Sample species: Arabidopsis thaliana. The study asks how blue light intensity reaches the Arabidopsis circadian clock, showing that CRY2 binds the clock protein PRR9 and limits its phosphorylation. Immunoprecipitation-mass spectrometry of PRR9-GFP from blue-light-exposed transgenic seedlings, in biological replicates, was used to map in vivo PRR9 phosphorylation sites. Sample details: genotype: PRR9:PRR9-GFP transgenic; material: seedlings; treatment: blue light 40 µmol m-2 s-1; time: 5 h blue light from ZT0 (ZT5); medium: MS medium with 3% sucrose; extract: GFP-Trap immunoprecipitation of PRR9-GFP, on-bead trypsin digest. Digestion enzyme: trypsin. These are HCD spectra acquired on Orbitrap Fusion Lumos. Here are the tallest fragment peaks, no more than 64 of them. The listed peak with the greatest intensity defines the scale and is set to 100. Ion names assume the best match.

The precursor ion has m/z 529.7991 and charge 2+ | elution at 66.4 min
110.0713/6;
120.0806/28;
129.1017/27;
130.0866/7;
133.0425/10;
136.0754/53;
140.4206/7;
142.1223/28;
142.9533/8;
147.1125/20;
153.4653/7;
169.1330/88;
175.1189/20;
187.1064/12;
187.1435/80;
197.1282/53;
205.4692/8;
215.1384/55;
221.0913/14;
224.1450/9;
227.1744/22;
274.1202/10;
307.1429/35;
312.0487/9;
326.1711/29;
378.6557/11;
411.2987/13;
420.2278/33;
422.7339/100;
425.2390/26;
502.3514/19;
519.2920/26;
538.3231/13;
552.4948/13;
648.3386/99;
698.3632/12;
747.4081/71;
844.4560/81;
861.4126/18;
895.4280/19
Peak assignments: 147.1125 (y(1) +K), 307.1429 (y(2) +C(cam)), 420.2278 (y(3) +L), 519.2920 (y(4) +V), 648.3386 (y(5) +E), 747.4081 (y(6) +V), 844.4560 (y(7) +P), 422.7339 (y(7)^2), 215.1384 (b(2) +LT), 129.1017 (y(1)-H2O), 130.0866 (y(1)-NH3), 197.1282 (b(2)-H2O), 187.1435 (a(2)), 274.1202 (int. LC(cam)), 326.1711 (int. PVE), 425.2390 (int. PVEV), 538.3231 (int. PVEVL), 133.0425 (imm(C(cam)))
Assignment: LTPVEVLC(cam)K
How sure: 0.99
Not ruled out: n/a
Modifications: carbamidomethylation on C8
Molecular formula: C47H83N11O14S
Precursor error: -0.5 ppm
Share of listed intensity explained: 65%
Observed mass: 1057.584 Da
Stretches of unproven order: L1-T2